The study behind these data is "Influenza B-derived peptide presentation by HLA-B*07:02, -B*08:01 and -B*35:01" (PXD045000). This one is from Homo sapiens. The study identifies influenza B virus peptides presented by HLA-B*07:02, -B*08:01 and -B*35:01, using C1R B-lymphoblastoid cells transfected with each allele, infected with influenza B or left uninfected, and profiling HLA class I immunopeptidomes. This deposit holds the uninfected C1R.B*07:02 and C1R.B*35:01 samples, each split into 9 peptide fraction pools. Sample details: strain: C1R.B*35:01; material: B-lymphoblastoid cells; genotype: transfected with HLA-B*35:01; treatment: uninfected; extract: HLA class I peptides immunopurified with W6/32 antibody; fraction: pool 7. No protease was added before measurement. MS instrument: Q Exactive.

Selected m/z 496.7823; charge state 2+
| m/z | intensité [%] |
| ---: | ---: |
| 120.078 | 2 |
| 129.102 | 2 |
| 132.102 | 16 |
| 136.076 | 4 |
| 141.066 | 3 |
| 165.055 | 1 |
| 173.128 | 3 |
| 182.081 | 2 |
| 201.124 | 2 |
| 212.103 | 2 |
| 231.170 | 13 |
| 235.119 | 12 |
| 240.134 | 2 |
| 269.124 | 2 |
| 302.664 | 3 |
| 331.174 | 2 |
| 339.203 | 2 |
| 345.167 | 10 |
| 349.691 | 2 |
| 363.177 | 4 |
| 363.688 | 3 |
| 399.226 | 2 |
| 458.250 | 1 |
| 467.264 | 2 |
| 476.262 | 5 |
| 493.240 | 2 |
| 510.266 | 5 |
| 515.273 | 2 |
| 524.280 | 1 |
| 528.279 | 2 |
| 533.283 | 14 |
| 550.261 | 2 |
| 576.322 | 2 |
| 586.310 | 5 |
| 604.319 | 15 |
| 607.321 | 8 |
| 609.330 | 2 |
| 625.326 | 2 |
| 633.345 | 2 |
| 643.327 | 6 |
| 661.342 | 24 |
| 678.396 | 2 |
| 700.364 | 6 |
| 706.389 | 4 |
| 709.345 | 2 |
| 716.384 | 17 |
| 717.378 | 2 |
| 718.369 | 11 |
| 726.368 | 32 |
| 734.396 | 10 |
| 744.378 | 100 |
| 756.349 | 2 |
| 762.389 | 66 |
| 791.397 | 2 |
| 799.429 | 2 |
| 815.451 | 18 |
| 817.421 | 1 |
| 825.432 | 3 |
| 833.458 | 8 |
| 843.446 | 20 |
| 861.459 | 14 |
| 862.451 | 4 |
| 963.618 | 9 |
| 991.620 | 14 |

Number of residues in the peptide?
Length: 10 residues.

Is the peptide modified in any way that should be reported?
No, none to report.

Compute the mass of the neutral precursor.
991.550 Da = 2 × (m/z − 1.00728).

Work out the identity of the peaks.
132.102 (y1), 173.128 (int. TV-CO), 201.124 (int. TV), 231.170 (y2), 235.119 (b2), 302.664 (b6 2+), 331.174 (b7 2+), 339.203 (int. PQL), 345.167 (b3-H2O), 363.177 (b3), 458.250 (b4-H2O), 467.264 (int. PQLGA), 476.262 (b4), 515.273 (b5-H2O), 524.280 (int. PQLGAG), 533.283 (b5), 576.322 (a6), 586.310 (b6-H2O), 604.319 (b6), 633.345 (a7), 643.327 (b7-H2O), 661.342 (b7), 734.396 (a8), 744.378 (b8-H2O), 762.389 (b8), 833.458 (a9), 843.446 (b9-H2O), 861.459 (b9)

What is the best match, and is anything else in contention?
HPQLGAGTVL 99%

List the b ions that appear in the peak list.
b2, b3, b4, b5, b6, b7, b8 and b9.